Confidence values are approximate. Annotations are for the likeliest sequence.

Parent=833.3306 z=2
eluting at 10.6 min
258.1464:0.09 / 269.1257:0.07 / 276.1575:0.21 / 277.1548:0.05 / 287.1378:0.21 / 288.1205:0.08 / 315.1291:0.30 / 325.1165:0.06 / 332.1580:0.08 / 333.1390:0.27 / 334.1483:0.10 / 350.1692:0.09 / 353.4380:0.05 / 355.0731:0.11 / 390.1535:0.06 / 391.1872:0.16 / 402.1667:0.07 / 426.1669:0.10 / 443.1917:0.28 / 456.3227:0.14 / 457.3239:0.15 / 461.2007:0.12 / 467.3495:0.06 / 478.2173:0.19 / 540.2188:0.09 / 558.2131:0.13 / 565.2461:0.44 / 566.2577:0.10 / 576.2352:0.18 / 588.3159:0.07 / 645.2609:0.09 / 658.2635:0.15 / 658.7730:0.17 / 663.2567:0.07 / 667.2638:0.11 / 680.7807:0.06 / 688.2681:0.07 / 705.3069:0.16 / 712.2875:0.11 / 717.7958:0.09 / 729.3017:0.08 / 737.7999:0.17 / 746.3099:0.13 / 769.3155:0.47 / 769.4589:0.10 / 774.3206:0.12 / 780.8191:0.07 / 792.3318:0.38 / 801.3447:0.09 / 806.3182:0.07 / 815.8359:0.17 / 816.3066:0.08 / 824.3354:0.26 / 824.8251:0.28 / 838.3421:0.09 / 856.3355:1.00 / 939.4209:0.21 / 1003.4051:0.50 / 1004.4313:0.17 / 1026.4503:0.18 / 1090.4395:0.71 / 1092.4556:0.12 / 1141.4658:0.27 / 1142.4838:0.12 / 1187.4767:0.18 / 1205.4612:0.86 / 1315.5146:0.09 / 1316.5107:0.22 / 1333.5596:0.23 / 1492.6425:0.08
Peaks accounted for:
ion	m/z
y2	276.16
y3	391.19
y4	478.22
y5	565.25
y6	712.29
y7	769.32
y8	856.34
y9	1003.41
y10	1090.44
y11	1205.46
y12++	667.26
y13++	717.80
y14++	746.31
b4	333.14
b5	461.20
b6	576.24
b7	663.26
y2-H2O	258.15
y7-CH4SO	705.31
y11-CH4SO	1141.47
y12-H2O	1315.51
y12-NH3	1316.51
y12-H2O++	658.26
y14-NH3++	737.80
y15-H2O++	780.82
b4-H2O	315.13
b5-H2O	443.19
b6-H2O	558.21
precursor-H2O++	824.34
precursor-NH3++	824.83
int GTQ-H2O	269.13
int GTQ	287.14
int GTQD	402.17
Putative IDs:
* SSGTQDSFSGM[+15.9949]SSDEK	99%
Calculated monoisotopic mass: 1664.6472 Da | Mass error: -0.3 ppm | Cleavages seen: 13 of 15 | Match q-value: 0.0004 | Neutral mass: 1664.647 Da | Termini: one end was not made by the enzyme | Residues the ladder does not order: E15-K16

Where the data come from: Sample source (organism): Myxococcus xanthus. The sample: material: cells; treatment: biotin 100 µM and cephalexin 35 µg/ml; time: 4 h; medium: 1% CTT liquid medium; extract: streptavidin enrichment of biotinylated proteins, on-bead tryptic digest. Digestion was done with trypsin. The instrument in this experiment was Orbitrap Exploris 480; ions were fragmented by HCD.